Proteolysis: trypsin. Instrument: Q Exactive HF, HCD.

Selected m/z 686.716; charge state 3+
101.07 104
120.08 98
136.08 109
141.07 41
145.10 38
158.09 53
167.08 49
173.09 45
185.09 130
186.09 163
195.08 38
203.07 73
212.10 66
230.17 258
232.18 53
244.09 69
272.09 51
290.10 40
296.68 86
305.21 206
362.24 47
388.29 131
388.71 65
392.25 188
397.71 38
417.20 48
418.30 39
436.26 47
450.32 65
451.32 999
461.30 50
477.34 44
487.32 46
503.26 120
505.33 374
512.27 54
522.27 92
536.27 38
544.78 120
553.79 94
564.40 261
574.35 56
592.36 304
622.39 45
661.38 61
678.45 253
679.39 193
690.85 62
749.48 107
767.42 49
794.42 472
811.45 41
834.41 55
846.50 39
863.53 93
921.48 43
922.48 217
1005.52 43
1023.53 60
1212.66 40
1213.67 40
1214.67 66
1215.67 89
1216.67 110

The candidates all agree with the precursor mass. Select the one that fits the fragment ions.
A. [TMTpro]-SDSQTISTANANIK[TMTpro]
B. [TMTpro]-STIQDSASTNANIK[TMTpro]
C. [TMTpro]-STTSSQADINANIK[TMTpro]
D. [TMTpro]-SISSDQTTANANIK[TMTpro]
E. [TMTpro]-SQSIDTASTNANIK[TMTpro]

Answer: D
b and y ions matched to peaks: 7 for A, 6 for B, 6 for C, 12 for D and 6 for E.

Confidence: 99%
Peak assignments:
| m/z | ion |
|---|---|
| 101.07 | Q immonium |
| 145.10 | int(TA-28) |
| 158.09 | int(AN-28) |
| 173.09 | int(TA) |
| 186.09 | int(AN) |
| 203.07 | int(SD) |
| 244.09 | int(DQ) |
| 272.09 | int(SSD-18) |
| 290.10 | int(SSD) |
| 305.21 | tag ion |
| 392.25 | b1 |
| 451.32 | y1 |
| 477.34 | a2 |
| 487.32 | b2-18 |
| 505.33 | b2 |
| 564.40 | y2 |
| 574.35 | b3-18 |
| 592.36 | b3 |
| 661.38 | b4-18 |
| 678.45 | y3 |
| 679.39 | b4 |
| 749.48 | y4 |
| 794.42 | b5 |
| 846.50 | y5-17 |
| 863.53 | y5 |
| 922.48 | b6 |
| 1005.52 | b7-18 |
| 1023.53 | b7 |